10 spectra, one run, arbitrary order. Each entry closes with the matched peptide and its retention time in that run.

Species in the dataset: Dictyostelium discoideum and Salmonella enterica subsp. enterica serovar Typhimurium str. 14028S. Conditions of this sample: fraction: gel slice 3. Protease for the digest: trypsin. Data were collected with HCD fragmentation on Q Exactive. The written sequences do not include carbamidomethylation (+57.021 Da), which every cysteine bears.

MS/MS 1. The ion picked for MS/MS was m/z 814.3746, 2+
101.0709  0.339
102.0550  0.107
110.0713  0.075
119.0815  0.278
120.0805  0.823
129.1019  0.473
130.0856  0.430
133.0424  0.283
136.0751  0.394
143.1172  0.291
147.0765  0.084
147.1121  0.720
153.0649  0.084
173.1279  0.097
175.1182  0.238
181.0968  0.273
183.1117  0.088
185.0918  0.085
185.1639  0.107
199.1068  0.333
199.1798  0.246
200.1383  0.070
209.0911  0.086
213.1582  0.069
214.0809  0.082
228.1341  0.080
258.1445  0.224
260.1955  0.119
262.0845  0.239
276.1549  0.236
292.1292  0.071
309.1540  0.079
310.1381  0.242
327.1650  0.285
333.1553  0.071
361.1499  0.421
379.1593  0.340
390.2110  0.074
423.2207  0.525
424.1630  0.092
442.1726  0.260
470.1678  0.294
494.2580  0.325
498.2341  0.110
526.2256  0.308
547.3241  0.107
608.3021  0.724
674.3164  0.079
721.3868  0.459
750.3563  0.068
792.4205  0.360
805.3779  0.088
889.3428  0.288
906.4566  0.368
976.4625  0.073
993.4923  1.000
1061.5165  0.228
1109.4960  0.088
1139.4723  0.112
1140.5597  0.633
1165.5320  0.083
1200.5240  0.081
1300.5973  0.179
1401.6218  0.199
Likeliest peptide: EPTCFSNAINAFEK
P(correct): 99%
Other possibilities: none
Annotation:
993.4923,y9
120.0805,imm F
608.3021,y5
147.1121,y1
1140.5597,y10
423.2207,y3
129.1019,y1-H2O
721.3868,y6
130.0856,y1-NH3
906.4566,y8
792.4205,y7
199.1068,a2
494.2580,y4
470.1678,b4-H2O
889.3428,b8-H2O
133.0424,imm C(cam)
310.1381,b3-H2O
262.0845,internal-TC
276.1549,y2
258.1445,y2-H2O
1401.6218,y12
1300.5973,y11
102.0550,a1
209.0911,b2-H2O
228.1341,internal-IN
976.4625,y9-NH3
333.1553,internal-NAF
200.1383,internal-IN-CO
Retention time: 16.2 min

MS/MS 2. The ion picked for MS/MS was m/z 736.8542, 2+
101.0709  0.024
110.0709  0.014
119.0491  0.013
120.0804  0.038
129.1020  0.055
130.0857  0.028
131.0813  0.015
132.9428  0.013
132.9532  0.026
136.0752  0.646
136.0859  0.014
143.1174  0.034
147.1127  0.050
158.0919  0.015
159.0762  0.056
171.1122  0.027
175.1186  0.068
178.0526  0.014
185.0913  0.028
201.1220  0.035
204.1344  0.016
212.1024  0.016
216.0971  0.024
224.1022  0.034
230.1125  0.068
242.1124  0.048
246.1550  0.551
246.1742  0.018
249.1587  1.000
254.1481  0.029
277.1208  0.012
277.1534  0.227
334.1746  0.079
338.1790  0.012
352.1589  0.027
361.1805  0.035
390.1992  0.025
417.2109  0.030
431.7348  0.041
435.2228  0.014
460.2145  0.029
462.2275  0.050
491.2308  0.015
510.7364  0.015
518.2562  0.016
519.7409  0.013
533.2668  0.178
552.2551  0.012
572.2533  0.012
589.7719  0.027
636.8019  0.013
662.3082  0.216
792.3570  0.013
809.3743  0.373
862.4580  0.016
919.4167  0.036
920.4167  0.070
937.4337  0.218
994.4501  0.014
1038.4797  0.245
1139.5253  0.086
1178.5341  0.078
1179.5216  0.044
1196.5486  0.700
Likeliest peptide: YIGTTQFEATDAR
P(correct): 99%
Other possibilities: none
Annotation:
249.1587,a2
1196.5486,y11
136.0752,imm Y
246.1550,y2
809.3743,y7
1038.4797,y9
277.1534,b2
937.4337,y8
662.3082,y6
533.2668,y5
1139.5253,y10
334.1746,b3
1178.5341,y11-H2O
175.1186,y1
230.1125,internal-TQ
159.0762,internal-GT
462.2275,y4
1179.5216,y11-NH3
120.0804,imm F
919.4167,y8-H2O
361.1805,y3
143.1174,internal-IG-CO
417.2109,b4-H2O
460.2145,y8-H2O++
589.7719,y11-H2O++
171.1122,internal-IG
101.0709,imm Q
212.1024,internal-TQ-H2O
518.2562,b5-H2O
510.7364,y9-H2O++
158.0919,y1-NH3
131.0813,internal-GT-CO
994.4501,b9-NH3
435.2228,b4
519.7409,y9++
Retention time: 10.8 min

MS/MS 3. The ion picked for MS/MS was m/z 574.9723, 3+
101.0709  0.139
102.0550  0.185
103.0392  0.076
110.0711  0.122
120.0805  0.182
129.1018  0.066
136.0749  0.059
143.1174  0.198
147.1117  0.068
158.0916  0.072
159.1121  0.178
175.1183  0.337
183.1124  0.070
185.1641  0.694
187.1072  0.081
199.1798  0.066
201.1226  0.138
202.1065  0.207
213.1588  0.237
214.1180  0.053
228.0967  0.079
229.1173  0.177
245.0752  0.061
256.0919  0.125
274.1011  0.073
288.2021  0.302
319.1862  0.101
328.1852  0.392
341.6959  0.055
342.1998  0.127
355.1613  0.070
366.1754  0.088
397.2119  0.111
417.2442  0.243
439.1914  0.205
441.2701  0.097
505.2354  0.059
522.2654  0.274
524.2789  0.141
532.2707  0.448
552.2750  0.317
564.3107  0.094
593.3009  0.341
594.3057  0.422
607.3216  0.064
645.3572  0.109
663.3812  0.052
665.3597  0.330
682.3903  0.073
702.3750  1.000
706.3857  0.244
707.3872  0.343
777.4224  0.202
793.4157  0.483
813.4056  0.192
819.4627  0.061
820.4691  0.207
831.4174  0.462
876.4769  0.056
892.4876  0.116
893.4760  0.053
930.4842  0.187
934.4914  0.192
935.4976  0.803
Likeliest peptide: SVDHILQVEGLDELR
P(correct): 99%
Other possibilities: none
Annotation:
702.3750,y6
793.4157,b7
831.4174,y7
532.2707,y4
175.1183,y1
665.3597,b6
552.2750,b5
288.2021,y2
417.2442,y3
439.1914,b4
813.4056,y7-H2O
930.4842,y8
102.0550,imm E
159.1121,a2
229.1173,internal-VE
524.2789,a5
101.0709,imm Q
201.1226,internal-VE-CO
110.0711,imm H
892.4876,b8
397.2119,b7++
645.3572,y5
366.1754,internal-DHI
187.1072,b2
158.0916,y1-NH3
245.0752,internal-DE
Probable second peptide in the scan: VIDLLAPYSR, charge 2, m/z 573.83; its peaks: b2 213.1588, b3 328.1852, b4 441.2701, y4 522.2654, y5 593.3009, y6 706.3857, y8 934.4914
Retention time: 16.4 min

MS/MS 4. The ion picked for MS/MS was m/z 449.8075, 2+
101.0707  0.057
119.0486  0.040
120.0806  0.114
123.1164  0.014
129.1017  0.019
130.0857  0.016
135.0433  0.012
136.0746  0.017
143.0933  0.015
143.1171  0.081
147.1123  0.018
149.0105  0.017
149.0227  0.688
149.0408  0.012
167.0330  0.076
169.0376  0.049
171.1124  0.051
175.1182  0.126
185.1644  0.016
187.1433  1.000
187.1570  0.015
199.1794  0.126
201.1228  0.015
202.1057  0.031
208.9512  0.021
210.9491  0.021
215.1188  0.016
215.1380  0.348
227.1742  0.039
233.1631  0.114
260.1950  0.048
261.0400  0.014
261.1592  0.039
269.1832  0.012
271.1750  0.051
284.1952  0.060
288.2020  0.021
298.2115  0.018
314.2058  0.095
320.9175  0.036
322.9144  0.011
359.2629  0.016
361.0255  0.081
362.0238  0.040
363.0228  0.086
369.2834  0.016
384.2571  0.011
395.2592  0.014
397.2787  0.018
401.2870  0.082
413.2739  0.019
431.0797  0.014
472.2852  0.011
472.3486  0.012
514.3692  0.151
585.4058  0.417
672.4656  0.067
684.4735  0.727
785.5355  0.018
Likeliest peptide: TLVALLIR
P(correct): 99%
Other possibilities: none
Annotation:
187.1433,a2
684.4735,y6
585.4058,y5
215.1380,b2
514.3692,y4
175.1182,y1
199.1794,internal-LL-CO
314.2058,b3
401.2870,y3
143.1171,internal-VA-CO
284.1952,internal-LVA
271.1750,y2-NH3
171.1124,internal-VA
227.1742,internal-LL
288.2020,y2
397.2787,internal-LVAL
298.2115,internal-ALL
384.2571,y3-NH3
Retention time: 17.0 min

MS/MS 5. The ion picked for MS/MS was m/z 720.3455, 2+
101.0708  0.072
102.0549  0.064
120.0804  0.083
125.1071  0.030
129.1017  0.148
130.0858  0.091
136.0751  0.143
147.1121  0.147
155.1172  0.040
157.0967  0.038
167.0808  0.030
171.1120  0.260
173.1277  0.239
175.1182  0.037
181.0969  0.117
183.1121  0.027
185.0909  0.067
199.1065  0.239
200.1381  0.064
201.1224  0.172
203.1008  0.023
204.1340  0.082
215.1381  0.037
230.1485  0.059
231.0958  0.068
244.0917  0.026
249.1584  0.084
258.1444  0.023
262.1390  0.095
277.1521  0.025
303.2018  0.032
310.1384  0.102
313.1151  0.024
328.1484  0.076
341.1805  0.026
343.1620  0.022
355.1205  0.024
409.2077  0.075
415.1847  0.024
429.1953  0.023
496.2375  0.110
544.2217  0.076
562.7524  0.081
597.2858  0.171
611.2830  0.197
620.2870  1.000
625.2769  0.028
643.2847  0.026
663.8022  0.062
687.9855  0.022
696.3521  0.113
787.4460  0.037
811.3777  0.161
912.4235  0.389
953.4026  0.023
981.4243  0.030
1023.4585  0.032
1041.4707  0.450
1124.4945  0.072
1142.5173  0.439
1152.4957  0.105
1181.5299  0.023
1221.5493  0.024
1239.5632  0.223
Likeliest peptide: LSPTETDVTSFDK
P(correct): 99%
Other possibilities: none
Annotation:
620.2870,y11++
1041.4707,y9
1142.5173,y10
912.4235,y8
171.1120,internal-PT-CO
173.1277,a2
199.1065,internal-PT
1239.5632,y11
611.2830,y11-H2O++
201.1224,b2
597.2858,y5
811.3777,y7
129.1017,y1-H2O
147.1121,y1
181.0969,internal-PT-H2O
696.3521,y6
496.2375,y4
310.1384,internal-PTE-H2O
262.1390,y2
130.0858,y1-NH3
120.0804,imm F
562.7524,y10-H2O++
328.1484,internal-PTE
544.2217,internal-PTETD
409.2077,y3
1124.4945,y10-H2O
231.0958,internal-TE
185.0909,internal-SP
102.0549,imm E
663.8022,y12++
157.0967,internal-SP-CO
1023.4585,y9-H2O
167.0808,internal-SP-H2O
183.1121,b2-H2O
1221.5493,y11-H2O
429.1953,internal-PTET
203.1008,internal-TE-CO
Retention time: 11.5 min

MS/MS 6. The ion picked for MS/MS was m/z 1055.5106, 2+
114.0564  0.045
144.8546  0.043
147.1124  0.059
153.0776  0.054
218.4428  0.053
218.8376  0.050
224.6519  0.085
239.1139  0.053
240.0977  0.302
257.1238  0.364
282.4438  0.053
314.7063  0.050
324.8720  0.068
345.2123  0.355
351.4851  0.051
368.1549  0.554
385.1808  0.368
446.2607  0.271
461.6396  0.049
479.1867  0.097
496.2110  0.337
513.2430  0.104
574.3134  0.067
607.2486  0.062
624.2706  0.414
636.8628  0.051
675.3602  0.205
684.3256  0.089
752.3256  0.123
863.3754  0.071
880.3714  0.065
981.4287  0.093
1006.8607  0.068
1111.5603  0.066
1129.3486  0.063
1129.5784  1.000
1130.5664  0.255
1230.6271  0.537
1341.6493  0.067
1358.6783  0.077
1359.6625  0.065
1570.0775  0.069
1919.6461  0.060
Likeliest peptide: [Gln->pyro-Glu]-QQQQQQQTPTQQTQTPTK
P(correct): 99%
Other possibilities: none
Annotation:
1129.5784,y10
368.1549,b3
1230.6271,y11
624.2706,b5
385.1808,internal-QQQ
257.1238,internal-QQ
345.2123,y3
496.2110,b4
240.0977,b2
446.2607,y4
675.3602,y6
752.3256,b6
479.1867,b4-NH3
981.4287,b8
684.3256,internal-PTQQTQ
1358.6783,y12
863.3754,b7-NH3
1341.6493,y12-NH3
574.3134,y5
1111.5603,y10-H2O
880.3714,b7
607.2486,b5-NH3
147.1124,y1
Retention time: 6.8 min

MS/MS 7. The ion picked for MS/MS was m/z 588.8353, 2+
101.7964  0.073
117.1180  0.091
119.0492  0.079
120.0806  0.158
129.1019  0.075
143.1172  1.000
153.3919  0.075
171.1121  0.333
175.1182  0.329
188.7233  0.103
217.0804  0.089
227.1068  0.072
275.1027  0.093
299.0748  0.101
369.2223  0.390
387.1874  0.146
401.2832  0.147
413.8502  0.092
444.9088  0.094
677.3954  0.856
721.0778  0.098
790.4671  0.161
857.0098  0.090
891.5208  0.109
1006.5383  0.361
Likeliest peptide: GIDTIFELLR
P(correct): 99%
Other possibilities: none
Annotation:
143.1172,a2
677.3954,y5
1006.5383,y8
171.1121,b2
175.1182,y1
790.4671,y6
120.0806,imm F
401.2832,y3
387.1874,b4
891.5208,y7
217.0804,internal-DT
Retention time: 22.8 min

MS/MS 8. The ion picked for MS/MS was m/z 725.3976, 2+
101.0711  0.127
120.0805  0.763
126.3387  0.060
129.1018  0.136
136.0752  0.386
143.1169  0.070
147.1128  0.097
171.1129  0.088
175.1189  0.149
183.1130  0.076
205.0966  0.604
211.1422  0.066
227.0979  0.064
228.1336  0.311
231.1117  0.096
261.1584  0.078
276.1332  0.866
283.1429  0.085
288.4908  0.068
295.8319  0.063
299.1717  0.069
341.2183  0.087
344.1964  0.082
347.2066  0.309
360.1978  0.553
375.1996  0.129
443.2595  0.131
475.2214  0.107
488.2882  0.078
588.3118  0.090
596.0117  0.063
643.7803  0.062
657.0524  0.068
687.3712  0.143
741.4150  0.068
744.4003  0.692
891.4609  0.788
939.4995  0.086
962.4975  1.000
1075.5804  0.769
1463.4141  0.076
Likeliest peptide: FGAVLAFGVIDAGGR
P(correct): 99%
Other possibilities: none
Annotation:
962.4975,y10
276.1332,b3
891.4609,y9
1075.5804,y11
120.0805,imm F
744.4003,y8
205.0966,b2
360.1978,y4
228.1336,internal-GAV
347.2066,a4
175.1189,y1
687.3712,y7
375.1996,b4
475.2214,y5
588.3118,y6
171.1129,internal-AV
341.2183,internal-GAVL
344.1964,y7++
488.2882,b5
143.1169,internal-AV-CO
Retention time: 19.5 min

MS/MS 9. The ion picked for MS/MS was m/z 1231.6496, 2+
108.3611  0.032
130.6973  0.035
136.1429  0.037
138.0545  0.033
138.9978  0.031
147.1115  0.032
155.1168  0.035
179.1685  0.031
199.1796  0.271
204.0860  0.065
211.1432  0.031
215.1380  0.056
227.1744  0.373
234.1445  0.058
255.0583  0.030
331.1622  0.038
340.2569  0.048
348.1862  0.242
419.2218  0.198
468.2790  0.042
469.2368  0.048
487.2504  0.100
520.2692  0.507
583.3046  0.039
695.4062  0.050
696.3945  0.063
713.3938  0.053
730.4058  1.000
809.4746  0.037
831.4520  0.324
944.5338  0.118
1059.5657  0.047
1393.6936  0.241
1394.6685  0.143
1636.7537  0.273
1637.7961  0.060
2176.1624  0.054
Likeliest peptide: LIITGTNLGWYGNDITPITANSK
P(correct): 99%
Other possibilities: none
Annotation:
730.4058,y7
520.2692,y5
227.1744,b2
831.4520,y8
199.1796,a2
348.1862,y3
1393.6936,y13
419.2218,y4
944.5338,y9
696.3945,b7-NH3
234.1445,y2
215.1380,internal-IT
695.4062,b7-H2O
340.2569,b3
1059.5657,y10
331.1622,y3-NH3
809.4746,b8-NH3
147.1115,y1
211.1432,internal-PI
Retention time: 20.3 min

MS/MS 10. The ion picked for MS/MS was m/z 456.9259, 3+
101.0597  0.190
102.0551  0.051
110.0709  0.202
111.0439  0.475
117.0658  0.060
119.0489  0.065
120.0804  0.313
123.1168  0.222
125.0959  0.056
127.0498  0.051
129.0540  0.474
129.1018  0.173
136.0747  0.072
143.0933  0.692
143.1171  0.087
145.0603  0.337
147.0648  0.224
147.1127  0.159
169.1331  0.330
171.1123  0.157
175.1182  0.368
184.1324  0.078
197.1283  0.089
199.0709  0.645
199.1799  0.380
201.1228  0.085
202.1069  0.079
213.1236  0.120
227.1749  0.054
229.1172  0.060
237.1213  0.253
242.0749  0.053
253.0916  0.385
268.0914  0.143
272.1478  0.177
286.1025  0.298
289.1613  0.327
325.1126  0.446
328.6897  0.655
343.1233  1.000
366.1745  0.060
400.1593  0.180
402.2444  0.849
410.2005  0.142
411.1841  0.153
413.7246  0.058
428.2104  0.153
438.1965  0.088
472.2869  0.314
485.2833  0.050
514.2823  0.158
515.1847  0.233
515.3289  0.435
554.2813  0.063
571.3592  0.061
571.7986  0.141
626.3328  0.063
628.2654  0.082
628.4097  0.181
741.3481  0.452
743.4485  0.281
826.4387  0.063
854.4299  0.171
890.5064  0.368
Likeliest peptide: LIDHFDLLLNR
P(correct): 99%
Other possibilities: none
Annotation:
402.2444,y3
741.3481,b6
515.3289,y4
199.1799,a2
175.1182,y1
890.5064,y7
289.1613,y2
120.0804,imm F
743.4485,y6
515.1847,internal-DHFD
110.0709,imm H
628.4097,y5
400.1593,internal-DHF
854.4299,b7
514.2823,y8++
571.7986,y9++
626.3328,b5
826.4387,a7
366.1745,internal-IDH
227.1749,b2
Retention time: 16.6 min